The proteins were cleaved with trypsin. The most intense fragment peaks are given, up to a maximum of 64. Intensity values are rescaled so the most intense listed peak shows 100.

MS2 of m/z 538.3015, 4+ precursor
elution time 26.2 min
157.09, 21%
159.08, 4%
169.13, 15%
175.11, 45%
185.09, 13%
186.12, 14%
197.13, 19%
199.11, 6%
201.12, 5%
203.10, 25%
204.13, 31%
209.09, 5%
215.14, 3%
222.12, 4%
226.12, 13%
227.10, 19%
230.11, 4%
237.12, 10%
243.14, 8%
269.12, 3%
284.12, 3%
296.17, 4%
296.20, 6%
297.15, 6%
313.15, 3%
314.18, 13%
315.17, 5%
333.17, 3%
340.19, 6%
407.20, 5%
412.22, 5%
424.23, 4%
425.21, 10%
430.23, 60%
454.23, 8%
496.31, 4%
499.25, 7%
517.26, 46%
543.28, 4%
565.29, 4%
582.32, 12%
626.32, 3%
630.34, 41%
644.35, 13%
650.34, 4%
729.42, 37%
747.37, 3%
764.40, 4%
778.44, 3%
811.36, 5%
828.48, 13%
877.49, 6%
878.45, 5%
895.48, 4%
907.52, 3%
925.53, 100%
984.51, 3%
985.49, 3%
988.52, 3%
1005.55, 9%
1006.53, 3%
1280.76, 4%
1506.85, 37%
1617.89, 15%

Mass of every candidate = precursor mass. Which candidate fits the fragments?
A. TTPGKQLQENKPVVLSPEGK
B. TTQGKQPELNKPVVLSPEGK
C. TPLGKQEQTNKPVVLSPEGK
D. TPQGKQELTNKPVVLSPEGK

TTQGKQPELNKPVVLSPEGK (B). Per candidate, the matched b and y ions number 9 for A, 11 for B, 9 for C and 9 for D.

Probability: 99%
Labelled peaks: y2 (204.13) | y3 (333.17) | y4 (430.23) | y5 (517.26) | y6 (630.34) | y7 (729.42) | y8 (828.48) | y9 (925.53) | y12 (1280.76) | y14 (1506.85) | b2 (203.10) | y2-H2O (186.12) | y3-H2O (315.17) | y4-H2O (412.22) | y9-H2O (907.52) | y15-NH3 (1617.89) | b2-H2O (185.09) | b3-H2O (313.15) | b5-NH3 (499.25) | b6-H2O (626.32) | a2 (175.11) | internal-PV-CO (169.13) | internal-PV (197.13) | internal-PE-CO (199.11) | internal-LS (201.12) | internal-PE-H2O (209.09) | internal-QP (226.12) | internal-PE (227.10) | internal-TQ (230.11) | internal-NK (243.14) | internal-PEG (284.12) | internal-QGK (314.18) | internal-PEL (340.19) | internal-PELN (454.23) | internal-PVVLS (496.31)